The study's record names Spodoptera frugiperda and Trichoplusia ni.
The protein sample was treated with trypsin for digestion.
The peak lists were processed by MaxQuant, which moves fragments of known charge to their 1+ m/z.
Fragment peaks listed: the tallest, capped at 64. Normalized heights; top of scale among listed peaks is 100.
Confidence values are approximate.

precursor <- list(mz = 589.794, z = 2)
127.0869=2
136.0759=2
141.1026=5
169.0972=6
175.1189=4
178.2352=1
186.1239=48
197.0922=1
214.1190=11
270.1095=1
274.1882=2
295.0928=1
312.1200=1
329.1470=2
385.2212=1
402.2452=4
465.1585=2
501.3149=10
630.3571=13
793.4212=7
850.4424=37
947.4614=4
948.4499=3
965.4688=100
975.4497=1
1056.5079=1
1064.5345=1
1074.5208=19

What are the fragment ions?
y1 +R (175.1189) | y2 +V (274.1882) | y3 +Q (402.2452) | y4 +V (501.3149) | y5 +E (630.3571) | y6 +Y (793.4212) | y7 +G (850.4424) | y8 +D (965.4688) | y9 +V (1064.5345) | b2 +NV (214.1190) | b3 +D (329.1470) | y3-NH3 (385.2212) | y8-H2O (947.4614) | y8-NH3 (948.4499) | b2-NH3 (197.0922) | b3-NH3 (312.1200) | a2 (186.1239) | int(DGYE) (465.1585) | immonium Y (136.0759)

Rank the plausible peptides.
NVDGYEVQVR, 99%

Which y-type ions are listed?
y1, y2, y3, y4, y5, y6, y7, y8 and y9.